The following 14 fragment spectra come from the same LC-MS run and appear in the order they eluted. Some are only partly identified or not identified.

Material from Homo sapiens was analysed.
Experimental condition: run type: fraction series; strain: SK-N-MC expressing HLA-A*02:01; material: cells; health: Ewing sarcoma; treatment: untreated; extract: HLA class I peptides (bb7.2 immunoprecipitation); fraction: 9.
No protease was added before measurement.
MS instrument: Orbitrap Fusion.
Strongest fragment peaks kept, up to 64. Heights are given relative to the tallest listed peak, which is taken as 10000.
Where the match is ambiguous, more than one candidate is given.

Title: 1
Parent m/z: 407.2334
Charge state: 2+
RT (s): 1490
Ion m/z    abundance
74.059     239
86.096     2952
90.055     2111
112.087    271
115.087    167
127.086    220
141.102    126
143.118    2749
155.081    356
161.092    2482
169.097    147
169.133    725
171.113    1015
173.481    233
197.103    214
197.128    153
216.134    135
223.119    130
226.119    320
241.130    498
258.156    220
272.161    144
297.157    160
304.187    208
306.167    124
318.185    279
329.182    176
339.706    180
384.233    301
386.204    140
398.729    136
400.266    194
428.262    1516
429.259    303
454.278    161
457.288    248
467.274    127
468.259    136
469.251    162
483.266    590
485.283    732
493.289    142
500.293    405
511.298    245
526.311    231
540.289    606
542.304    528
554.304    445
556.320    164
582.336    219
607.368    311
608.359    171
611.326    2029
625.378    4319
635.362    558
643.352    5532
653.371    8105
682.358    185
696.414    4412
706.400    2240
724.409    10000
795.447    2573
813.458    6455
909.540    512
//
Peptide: GLTRGPAAA 0.95
Ions assigned:
mz,ion
74.059,imm T
86.096,imm L/I
90.055,y1
112.087,imm R-17
127.086,int. GP-28
141.102,int. PA-28
143.118,a2
155.081,int. GP
161.092,y2
169.097,int. PA
171.113,b2
226.119,int. GPA
258.156,int. TR
272.161,b3
297.157,int. GPAA
318.185,b7-18(2+)
329.182,y4
386.204,y5
400.266,a4
428.262,b4
457.288,a5
467.274,b5-18
468.259,b5-17
485.283,b5
542.304,y6
582.336,b6
625.378,a7
635.362,b7-18
643.352,y7
653.371,b7
696.414,a8
706.400,b8-18
724.409,b8
813.458,parent

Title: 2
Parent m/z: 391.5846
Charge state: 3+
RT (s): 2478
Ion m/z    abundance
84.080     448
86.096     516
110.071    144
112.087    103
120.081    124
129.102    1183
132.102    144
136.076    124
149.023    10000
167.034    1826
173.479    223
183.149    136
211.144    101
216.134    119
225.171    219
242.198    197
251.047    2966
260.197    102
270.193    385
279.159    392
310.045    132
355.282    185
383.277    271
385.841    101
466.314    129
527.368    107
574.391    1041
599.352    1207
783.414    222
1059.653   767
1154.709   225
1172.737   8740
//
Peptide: RLITDSKVKL 0.90
Ions assigned:
mz,ion
84.080,imm K-17
86.096,imm L/I
112.087,imm R-17
132.102,y1
242.198,a2
260.197,y2
270.193,b2
355.282,a3
383.277,b3
466.314,b4-18
574.391,y5
599.352,b5
1172.737,parent

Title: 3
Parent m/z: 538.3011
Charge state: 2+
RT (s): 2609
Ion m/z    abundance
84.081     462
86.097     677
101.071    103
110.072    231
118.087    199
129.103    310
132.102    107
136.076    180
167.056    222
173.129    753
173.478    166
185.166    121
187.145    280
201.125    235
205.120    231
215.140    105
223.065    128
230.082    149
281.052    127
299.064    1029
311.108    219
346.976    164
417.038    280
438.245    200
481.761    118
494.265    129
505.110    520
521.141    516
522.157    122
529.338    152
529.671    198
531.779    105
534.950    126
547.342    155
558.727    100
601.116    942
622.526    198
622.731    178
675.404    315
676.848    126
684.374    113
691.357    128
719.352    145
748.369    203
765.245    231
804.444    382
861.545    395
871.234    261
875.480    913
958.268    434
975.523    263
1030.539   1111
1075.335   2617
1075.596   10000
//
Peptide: SLAEQMRKI 0.90
Ions assigned:
mz,ion
84.081,imm K-17
86.097,imm L/I
101.071,imm Q
132.102,y1
173.129,a2
201.125,b2
438.245,y7(2+)
547.342,y4
675.404,y5
804.444,y6
875.480,y7
1075.596,parent

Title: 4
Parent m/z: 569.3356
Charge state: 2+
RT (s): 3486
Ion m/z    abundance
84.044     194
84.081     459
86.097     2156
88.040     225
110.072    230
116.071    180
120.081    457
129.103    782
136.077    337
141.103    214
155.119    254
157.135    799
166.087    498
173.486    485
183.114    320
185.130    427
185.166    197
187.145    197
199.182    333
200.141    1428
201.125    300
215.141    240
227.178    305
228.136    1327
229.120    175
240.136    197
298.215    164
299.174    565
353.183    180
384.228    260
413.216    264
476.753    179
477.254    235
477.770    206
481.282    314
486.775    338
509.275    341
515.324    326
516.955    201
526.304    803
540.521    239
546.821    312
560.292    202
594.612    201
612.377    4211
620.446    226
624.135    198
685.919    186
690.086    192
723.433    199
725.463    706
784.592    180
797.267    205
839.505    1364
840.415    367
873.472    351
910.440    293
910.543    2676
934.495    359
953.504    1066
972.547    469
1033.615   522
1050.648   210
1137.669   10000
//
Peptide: NLANLPPGTKL 0.95
Ions assigned:
mz,ion
84.081,imm K-17
86.097,imm L/I
200.141,a2
228.136,b2
299.174,b3
353.183,int. PPGT
384.228,int. PGTK
413.216,b4
481.282,int. PPGTK
509.275,b5-17
515.324,y5
526.304,b5
612.377,y6
725.463,y7
839.505,y8
910.543,y9
1137.669,parent

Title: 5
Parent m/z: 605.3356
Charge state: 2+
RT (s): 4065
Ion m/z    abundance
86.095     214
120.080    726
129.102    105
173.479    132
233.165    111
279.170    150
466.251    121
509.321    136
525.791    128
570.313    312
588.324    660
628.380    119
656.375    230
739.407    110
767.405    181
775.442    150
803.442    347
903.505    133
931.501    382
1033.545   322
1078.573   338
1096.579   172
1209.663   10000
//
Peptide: RIKEEFQFL 0.90
Ions assigned:
mz,ion
86.095,imm L/I
120.080,imm F
279.170,y2
466.251,b7(2+)
509.321,b4-18
628.380,a5
656.375,b5
775.442,a6
803.442,b6
903.505,a7
931.501,b7
1078.573,b8
1209.663,parent

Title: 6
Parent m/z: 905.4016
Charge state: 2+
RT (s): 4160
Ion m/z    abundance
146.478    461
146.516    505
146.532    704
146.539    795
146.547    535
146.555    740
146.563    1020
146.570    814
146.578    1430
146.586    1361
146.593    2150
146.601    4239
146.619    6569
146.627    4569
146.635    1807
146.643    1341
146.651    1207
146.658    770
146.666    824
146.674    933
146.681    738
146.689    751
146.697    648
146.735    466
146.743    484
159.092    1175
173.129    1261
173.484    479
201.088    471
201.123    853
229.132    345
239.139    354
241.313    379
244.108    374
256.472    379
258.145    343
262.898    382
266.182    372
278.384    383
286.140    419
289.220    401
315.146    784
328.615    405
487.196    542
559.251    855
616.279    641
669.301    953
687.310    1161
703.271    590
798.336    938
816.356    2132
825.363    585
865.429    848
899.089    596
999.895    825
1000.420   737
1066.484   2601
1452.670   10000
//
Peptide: none found

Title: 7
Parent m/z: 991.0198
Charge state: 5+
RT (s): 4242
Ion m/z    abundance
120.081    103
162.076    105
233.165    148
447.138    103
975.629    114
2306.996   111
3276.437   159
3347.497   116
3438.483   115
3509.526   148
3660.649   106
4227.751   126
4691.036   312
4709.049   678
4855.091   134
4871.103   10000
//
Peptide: none found

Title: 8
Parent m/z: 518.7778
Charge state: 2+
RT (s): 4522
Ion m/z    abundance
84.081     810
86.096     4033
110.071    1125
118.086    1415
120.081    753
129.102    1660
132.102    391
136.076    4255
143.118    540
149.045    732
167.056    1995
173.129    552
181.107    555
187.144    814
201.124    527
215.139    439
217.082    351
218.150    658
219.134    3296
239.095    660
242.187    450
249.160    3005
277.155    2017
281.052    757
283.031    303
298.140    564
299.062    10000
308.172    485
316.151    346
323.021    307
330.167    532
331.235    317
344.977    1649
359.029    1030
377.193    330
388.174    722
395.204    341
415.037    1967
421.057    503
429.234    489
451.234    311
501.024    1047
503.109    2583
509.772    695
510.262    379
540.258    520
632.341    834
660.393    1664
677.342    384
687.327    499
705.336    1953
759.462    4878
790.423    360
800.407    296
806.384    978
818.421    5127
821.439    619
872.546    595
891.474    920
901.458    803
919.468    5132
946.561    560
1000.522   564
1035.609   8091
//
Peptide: GLHSYFITV 0.95
Ions assigned:
mz,ion
86.096,imm L/I
110.071,imm H
118.086,y1
120.081,imm F
136.076,imm Y
143.118,a2
201.124,y2-18
219.134,y2
308.172,b3
377.193,b4-18
395.204,b4
451.234,b8-18(2+)
509.772,parent-18(2+)
510.262,parent-17(2+)
540.258,b5-18
677.342,a6
687.327,b6-18
705.336,b6
790.423,a7
800.407,b7-18
818.421,b7
891.474,a8
901.458,b8-18
919.468,b8
Further peaks fit a co-eluting peptide: YLVSEILKA/2 at m/z 518.31, with y2 218.150, b2 277.155, y3 331.235, y6 660.393, y7 759.462, y8 872.546, b8 946.561

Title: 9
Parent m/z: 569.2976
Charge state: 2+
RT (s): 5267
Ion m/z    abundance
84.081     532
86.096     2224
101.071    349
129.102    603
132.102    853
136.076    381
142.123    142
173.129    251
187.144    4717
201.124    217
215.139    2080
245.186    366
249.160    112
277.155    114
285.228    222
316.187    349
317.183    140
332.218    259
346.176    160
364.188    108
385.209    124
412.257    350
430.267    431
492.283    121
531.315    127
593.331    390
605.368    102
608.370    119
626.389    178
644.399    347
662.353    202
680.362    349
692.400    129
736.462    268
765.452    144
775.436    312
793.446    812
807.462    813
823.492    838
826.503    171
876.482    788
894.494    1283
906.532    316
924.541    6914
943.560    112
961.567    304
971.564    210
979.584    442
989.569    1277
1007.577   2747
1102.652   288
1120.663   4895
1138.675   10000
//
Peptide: none found
Several fragments fit a peptide of similar m/z: TLTSKLYSLL/2 at m/z 569.84, with y1 132.102, b2 215.139, y2 245.186, b3 316.187, y3 332.218, b5 531.315, b6 644.399, y6 736.462, b7 807.462, y7 823.492, b8 894.494, y8 924.541, b9 1007.577

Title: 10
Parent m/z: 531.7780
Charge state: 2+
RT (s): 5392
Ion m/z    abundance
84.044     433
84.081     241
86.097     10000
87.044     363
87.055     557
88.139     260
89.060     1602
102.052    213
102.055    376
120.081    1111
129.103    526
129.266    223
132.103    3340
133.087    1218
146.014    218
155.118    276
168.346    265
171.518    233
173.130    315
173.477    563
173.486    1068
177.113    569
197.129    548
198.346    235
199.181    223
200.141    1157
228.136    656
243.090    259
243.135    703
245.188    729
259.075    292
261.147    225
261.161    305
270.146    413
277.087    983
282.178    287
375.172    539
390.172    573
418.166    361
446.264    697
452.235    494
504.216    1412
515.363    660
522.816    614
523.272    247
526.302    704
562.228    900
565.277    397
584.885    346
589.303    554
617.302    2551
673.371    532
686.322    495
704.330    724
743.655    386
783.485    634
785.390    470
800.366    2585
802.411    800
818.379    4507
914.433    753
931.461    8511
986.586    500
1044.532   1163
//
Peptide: NIM[+15.9949]EISNLL 0.95
Ions assigned:
mz,ion
84.044,imm E-18
86.097,imm L/I
87.055,a1
102.055,imm E
132.103,y1
200.141,a2
228.136,b2
243.135,int. EI
245.188,y2
259.075,int. M[+15.9949]E-18
277.087,int. M[+15.9949]E
375.172,b3
390.172,int. IM[+15.9949]E
446.264,y4
504.216,b4
523.272,parent-17(2+)
589.303,a5
617.302,b5
686.322,b6-18
704.330,b6
800.366,b7-18
818.379,b7
914.433,b8-17
931.461,b8

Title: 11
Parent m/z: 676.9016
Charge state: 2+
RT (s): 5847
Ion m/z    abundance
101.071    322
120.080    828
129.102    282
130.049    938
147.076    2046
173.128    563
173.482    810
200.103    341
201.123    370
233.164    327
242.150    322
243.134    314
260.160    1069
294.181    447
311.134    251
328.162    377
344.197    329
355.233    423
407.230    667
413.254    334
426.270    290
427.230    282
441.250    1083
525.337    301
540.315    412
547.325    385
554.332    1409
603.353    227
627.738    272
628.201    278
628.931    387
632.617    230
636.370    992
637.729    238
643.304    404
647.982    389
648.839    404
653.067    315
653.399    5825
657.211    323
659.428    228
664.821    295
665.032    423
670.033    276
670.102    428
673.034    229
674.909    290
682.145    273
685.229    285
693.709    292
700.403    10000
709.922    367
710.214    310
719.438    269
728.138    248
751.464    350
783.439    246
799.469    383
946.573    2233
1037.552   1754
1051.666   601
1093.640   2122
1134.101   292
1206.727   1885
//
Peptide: ILQAQVPPVFLQ 0.99
Ions assigned:
mz,ion
101.071,imm Q
120.080,imm F
130.049,y1-17
147.076,y1
200.103,int. QA
242.150,y2-18
243.134,y2-17
260.160,y2
294.181,int. VPP
328.162,int. QAQ
344.197,int. PVF
355.233,b3
407.230,y3
426.270,b4
427.230,int. QAQV
441.250,int. PPVF
554.332,b5
603.353,y5
636.370,b6-17
653.399,b6
700.403,y6
799.469,y7
946.573,b9
1093.640,b10
1206.727,b11

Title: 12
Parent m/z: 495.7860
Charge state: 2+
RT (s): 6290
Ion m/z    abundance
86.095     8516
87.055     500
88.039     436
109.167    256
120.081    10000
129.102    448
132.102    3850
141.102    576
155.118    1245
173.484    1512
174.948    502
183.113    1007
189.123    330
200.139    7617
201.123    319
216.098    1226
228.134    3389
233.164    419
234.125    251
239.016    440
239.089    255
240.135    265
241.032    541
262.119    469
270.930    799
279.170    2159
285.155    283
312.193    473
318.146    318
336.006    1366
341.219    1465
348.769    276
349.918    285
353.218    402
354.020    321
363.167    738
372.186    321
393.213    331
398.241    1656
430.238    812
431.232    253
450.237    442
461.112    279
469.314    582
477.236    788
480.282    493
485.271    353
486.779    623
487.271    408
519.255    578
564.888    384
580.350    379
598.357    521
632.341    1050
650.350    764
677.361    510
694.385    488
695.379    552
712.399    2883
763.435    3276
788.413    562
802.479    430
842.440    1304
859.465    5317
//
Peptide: NILGVTNFI 0.95
Ions assigned:
mz,ion
86.095,imm L/I
87.055,a1
120.081,imm F
132.102,y1
183.113,int. VT-18
200.139,a2
201.123,int. VT
216.098,int. TN
228.134,b2
234.125,int. NF-28
262.119,int. NF
279.170,y2
341.219,b3
363.167,int. TNF
372.186,int. GVTN
393.213,y3
398.241,b4
477.236,y4-17
480.282,b5-17
486.779,parent-18(2+)
487.271,parent-17(2+)
580.350,b6-18
598.357,b6
632.341,y6-18
650.350,y6
694.385,b7-18
695.379,b7-17
712.399,b7
763.435,y7
842.440,b8-17
859.465,b8

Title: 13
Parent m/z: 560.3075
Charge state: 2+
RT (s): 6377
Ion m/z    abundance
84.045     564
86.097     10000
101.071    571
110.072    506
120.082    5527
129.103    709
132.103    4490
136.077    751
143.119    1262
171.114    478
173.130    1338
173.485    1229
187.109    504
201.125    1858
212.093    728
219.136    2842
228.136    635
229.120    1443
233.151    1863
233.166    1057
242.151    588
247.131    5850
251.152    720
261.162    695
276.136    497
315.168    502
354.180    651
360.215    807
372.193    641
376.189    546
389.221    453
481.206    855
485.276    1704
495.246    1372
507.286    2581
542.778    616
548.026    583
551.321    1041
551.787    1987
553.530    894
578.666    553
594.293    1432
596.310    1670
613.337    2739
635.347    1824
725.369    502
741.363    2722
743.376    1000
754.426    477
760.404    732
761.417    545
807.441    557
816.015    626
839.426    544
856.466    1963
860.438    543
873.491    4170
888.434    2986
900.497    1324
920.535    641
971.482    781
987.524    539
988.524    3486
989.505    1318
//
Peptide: GLSNLQFIDL 0.98
Ions assigned:
mz,ion
84.045,imm Q-17
86.097,imm L/I
101.071,imm Q
120.082,imm F
132.103,y1
143.119,a2
171.114,b2
173.130,int. LS-28
201.125,int. LS
228.136,int. NL
229.120,y2-18
233.166,int. FI-28
242.151,int. LQ
247.131,y2
261.162,int. FI
276.136,int. QF
315.168,int. LSN
354.180,b4-18
360.215,y3
372.193,b4
376.189,int. FID
389.221,int. LQF
485.276,b5
507.286,y4
596.310,b6-17
613.337,b6
635.347,y5
743.376,b7-17
760.404,b7
856.466,b8-17
873.491,b8
971.482,b9-17
988.524,b9

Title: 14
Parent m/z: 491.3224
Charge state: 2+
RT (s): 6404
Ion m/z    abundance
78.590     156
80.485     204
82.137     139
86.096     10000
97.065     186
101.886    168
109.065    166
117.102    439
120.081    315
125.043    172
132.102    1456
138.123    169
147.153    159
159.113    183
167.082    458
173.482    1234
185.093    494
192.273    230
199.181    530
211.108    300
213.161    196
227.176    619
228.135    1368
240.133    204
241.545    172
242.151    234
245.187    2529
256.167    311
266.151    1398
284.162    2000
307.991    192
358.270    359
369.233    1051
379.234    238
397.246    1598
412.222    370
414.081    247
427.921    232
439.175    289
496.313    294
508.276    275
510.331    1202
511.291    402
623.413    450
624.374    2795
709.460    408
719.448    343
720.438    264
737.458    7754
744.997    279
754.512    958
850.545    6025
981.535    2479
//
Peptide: VQPSVIILL 0.95
Ions assigned:
mz,ion
86.096,imm L/I
132.102,y1
167.082,int. PS-18
185.093,int. PS
211.108,b2-17
213.161,int. VI
227.176,y2-18
228.135,b2
245.187,y2
266.151,int. PSV-18
284.162,int. PSV
358.270,y3
397.246,int. PSVI
412.222,b4
510.331,int. PSVII
511.291,b5
623.413,int. PSVIIL
624.374,b6
709.460,a7
719.448,b7-18
720.438,b7-17
737.458,b7
754.512,y7
850.545,b8